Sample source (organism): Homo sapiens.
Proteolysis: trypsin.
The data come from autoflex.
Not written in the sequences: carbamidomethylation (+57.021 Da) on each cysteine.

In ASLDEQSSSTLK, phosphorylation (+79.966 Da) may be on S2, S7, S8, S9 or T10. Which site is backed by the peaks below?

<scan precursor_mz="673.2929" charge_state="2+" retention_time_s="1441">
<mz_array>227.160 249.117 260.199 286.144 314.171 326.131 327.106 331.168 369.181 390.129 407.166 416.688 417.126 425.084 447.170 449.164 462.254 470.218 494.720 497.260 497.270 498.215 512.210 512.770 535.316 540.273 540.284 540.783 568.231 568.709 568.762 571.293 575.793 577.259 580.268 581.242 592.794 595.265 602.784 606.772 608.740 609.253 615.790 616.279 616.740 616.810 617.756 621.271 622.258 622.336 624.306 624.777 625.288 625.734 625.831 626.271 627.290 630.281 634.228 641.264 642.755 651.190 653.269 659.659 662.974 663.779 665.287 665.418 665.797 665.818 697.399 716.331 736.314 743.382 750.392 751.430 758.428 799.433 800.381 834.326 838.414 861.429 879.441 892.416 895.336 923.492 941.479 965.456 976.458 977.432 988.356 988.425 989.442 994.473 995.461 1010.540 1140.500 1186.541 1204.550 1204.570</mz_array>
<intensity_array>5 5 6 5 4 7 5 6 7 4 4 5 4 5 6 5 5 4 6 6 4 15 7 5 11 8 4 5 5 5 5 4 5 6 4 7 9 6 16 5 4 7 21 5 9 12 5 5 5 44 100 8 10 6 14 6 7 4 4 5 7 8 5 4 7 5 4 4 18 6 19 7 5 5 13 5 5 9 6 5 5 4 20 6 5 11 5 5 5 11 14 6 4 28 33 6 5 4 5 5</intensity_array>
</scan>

Localization to S2 is in line with y6 at 622.336, y8 at 879.441 and y9 at 994.473; localization to S7 is not. Fits S2, not S8: y6 at 622.336, y8 at 879.441 and y9 at 994.473. Evidence: y6 at 622.336, y8 at 879.441 and y9 at 994.473. Fits S2. Does not fit S9. AS(ph)LDEQSSSTLK, with S2 as the site.

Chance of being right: 99%
Ions assigned: y2 +LK at 260.199; y5 +SST at 535.316; y6 +S at 622.336; y7 +Q at 750.392; y8 +E at 879.441; y9 +D at 994.473; y8-H2O at 861.429; y9-H2O at 976.458; y9-NH3 at 977.432; b4-H3PO4 at 369.181; b5-H3PO4 at 498.215; b6-H3PO4 at 626.271; b10-H3PO4 at 988.425; prec-H3PO4²⁺ at 624.306